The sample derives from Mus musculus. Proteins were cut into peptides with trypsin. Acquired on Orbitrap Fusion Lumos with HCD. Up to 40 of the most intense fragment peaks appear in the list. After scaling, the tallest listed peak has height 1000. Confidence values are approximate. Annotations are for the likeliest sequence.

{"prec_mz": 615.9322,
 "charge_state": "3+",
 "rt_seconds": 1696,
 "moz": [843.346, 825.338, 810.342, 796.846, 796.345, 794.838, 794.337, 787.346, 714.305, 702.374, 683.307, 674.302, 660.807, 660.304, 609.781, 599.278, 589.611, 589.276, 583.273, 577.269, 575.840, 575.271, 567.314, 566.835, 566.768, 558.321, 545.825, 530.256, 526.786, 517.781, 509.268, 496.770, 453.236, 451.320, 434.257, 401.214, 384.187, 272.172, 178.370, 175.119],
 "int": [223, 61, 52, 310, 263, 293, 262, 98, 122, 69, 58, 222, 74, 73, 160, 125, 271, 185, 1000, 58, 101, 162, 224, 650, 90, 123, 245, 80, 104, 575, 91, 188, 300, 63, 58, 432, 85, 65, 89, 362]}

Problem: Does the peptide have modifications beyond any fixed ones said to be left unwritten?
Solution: Yes. Reportable: a TMTpro tag on the N-terminus and phosphorylation on S8.

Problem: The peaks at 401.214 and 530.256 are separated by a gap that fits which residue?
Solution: The spacing comes out at 129.042. That corresponds to glutamate (E), residue mass 129.043.

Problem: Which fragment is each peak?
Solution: 175.12 [y1] | 384.19 [y3-NH3] | 401.21 [y3] | 434.26 [b1] | 453.24 [b5²⁺] | 530.26 [y4] | 575.27 [b7²⁺] | 583.27 [parent-H3PO4³⁺] | 599.28 [y5-H3PO4] | 609.78 [b8-H3PO4²⁺] | 674.30 [b9-H3PO4²⁺] | 702.37 [b3-NH3] | 714.31 [y6-H3PO4] | 787.35 [b11-H3PO4²⁺] | 843.35 [y7-H3PO4]

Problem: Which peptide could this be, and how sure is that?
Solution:
- (+304.21)-EREADEDS(+79.97)EPER (99%)

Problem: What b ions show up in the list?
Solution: b1, b5 and b7.

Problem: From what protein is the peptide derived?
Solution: Ubiquitin carboxyl-terminal hydrolase 39 (Usp39, Q3TIX9), residues 74 to 85.

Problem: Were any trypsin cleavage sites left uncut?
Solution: Missed after R2; count 1.